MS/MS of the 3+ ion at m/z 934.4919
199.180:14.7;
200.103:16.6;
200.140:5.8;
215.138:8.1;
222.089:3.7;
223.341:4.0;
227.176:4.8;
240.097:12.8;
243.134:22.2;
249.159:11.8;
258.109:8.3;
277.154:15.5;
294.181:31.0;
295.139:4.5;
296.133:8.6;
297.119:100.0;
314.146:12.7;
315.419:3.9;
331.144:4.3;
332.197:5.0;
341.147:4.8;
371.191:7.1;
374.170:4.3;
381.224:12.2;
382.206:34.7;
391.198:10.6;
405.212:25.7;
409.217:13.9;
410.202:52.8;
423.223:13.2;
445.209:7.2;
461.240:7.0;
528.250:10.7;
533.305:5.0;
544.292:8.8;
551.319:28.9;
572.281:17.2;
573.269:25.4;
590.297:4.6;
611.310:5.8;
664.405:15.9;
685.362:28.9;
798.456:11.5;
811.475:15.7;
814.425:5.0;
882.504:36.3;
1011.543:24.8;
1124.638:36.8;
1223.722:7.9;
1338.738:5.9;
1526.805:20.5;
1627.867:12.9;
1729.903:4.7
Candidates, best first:
1) QANLYLLEQTTSTDVIEAFIKEFK | 0.99
Modifications: none | Share of listed intensity explained: 84% | Cleavages seen: 15 of 23 | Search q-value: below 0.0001 | Source protein: Cysteine--tRNA ligase (cysS, A0A0B6AD75) | Taxon: Priestia megaterium
Explained peaks:
| m/z | ion |
|---|---|
| 199.180 | int LL-CO |
| 200.103 | b2 |
| 215.138 | int LE-CO |
| 227.176 | int LL |
| 240.097 | int EQ-H2O |
| 243.134 | int LE |
| 258.109 | int EQ |
| 277.154 | y2-NH3 |
| 294.181 | y2 |
| 296.133 | b3-H2O |
| 297.119 | b3-NH3 |
| 314.146 | b3 |
| 332.197 | int AFI |
| 371.191 | int LEQ |
| 391.198 | int NLY |
| 405.212 | y3-H2O |
| 409.217 | b4-H2O |
| 410.202 | b4-NH3 |
| 423.223 | y3 |
| 461.240 | int IEAF |
| 533.305 | y4-H2O |
| 551.319 | y4 |
| 572.281 | b5-H2O |
| 573.269 | b5-NH3 |
| 590.297 | b5 |
| 664.405 | y5 |
| 685.362 | b6-H2O |
| 798.456 | b7-H2O |
| 811.475 | y6 |
| 814.425 | y14^2 |
| 882.504 | y7 |
| 1011.543 | y8 |
| 1124.638 | y9 |
| 1223.722 | y10 |
| 1338.738 | y11 |
| 1526.805 | y13 |
| 1627.867 | y14 |

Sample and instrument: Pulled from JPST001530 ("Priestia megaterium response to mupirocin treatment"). The biological source of the sample is Priestia megaterium NBRC 15308 = ATCC 14581. Digestion of the proteins employed trypsin. Run on Q Exactive.